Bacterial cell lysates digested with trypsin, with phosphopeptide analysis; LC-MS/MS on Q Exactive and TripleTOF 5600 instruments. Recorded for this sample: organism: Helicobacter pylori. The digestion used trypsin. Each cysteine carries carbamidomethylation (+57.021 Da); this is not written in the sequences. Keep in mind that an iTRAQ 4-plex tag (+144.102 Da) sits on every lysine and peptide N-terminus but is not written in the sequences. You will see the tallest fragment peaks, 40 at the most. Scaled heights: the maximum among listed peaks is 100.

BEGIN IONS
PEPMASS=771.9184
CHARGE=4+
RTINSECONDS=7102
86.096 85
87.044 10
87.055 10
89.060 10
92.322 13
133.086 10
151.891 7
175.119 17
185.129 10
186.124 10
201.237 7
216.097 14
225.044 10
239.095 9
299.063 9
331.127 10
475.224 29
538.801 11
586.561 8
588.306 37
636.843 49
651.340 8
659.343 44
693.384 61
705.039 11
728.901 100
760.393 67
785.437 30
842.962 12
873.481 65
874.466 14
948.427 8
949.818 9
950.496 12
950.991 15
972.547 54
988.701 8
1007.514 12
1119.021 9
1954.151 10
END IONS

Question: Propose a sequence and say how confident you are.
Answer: FETERPSLPAIALNTDNVVLTAIANDR
Estimated probability: 99%

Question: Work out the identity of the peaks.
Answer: 86.096 is immonium L/I, 87.055 is immonium N, 175.119 is y1, 185.129 is int AI, 216.097 is int NT, 475.224 is y4, 588.306 is y5, 636.843 is b10++, 659.343 is y6, 693.384 is b11++, 728.901 is b12++, 760.393 is y7, 785.437 is b13++, 873.481 is y8, 950.496 is b16++, 950.991 is b16++ isotope, 972.547 is y9, 1007.514 is b17++

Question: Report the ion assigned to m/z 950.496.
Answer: That peak, m/z 950.496, is b16++: the first 16 residues (FETERPSLPAIALNTD), charge 2+.

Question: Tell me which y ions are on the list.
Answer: y1, y4, y5, y6, y7, y8 and y9.

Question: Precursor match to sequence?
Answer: m/z calculated: 771.9166. Resulting error: +2.3 ppm.

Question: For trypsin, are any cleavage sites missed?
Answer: Missed sites: 0.